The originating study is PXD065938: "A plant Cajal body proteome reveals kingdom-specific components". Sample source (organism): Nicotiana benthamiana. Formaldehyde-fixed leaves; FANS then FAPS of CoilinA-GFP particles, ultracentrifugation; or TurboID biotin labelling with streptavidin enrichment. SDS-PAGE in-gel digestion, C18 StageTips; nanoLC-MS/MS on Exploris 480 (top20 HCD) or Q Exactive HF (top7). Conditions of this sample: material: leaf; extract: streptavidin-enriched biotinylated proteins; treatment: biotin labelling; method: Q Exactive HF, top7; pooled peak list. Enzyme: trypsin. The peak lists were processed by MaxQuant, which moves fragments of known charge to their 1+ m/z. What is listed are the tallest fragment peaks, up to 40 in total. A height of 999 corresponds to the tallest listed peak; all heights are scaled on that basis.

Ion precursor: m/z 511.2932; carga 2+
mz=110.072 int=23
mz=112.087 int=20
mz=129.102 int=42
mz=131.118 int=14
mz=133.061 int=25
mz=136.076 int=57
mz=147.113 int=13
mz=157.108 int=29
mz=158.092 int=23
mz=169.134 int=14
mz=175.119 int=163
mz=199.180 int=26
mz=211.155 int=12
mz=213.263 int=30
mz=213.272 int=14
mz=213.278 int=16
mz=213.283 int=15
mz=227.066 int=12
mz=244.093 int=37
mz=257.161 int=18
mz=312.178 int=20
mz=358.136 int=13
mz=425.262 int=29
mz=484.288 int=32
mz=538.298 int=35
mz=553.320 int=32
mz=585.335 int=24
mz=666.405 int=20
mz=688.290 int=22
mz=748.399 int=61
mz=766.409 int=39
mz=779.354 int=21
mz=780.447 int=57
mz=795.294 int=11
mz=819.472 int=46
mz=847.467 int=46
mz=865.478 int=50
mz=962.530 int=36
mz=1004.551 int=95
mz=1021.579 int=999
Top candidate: RVVETYVR (firm, 99%)
Chemical formula: C45H76N14O13 | Cleavages seen: 6 of 7 | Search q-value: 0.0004 | Order taken from the database: V3-E4
Peaks accounted for:
* 1021.58 = precursor
* 175.12 = y1
* 748.40 = b6
* 136.08 = imm. Y
* 865.48 = y7
* 847.47 = b7
* 819.47 = a7
* 766.41 = y6
* 538.30 = y4
* 484.29 = b4
* 157.11 = y1-H2O
* 585.34 = b5
* 158.09 = y1-NH3
* 112.09 = imm. R-NH3
* 257.16 = y2-NH3